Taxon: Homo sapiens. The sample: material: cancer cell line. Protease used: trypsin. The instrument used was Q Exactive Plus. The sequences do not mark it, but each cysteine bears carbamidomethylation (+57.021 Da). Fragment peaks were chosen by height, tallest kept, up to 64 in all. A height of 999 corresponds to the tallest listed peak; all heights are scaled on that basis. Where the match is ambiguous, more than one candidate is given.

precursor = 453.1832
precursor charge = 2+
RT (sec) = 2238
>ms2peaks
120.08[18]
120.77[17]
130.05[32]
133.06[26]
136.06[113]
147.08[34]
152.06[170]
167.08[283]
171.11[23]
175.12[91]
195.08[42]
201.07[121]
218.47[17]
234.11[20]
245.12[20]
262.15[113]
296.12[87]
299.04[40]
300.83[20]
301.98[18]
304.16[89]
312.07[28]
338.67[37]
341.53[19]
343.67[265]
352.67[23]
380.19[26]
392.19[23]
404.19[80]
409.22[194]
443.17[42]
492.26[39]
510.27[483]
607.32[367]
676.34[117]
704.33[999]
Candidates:
- MS[+79.9663]PTFSR (prob. 99%)
Elemental formula: C35H57N10O14PS | Theoretical neutral mass: 904.3514 Da | Precursor mass error: +0.5 ppm | Intensity explained: 44% | Bond coverage: 5 of 6 | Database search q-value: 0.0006 | Organism: Homo sapiens | Specificity: one end was not made by the enzyme
Annotated peaks: imm(F) at 120.08; y1 at 175.12; b2-H3PO4 at 201.07; y2-NH3 at 245.12; y2 at 262.15; b2 at 299.04; y5++ at 304.16; y6-H3PO4++ at 338.67; parent-H3PO4++ at 404.19; y3 at 409.22; y4-H2O at 492.26; y4 at 510.27; y5 at 607.32; y6-H3PO4 at 676.34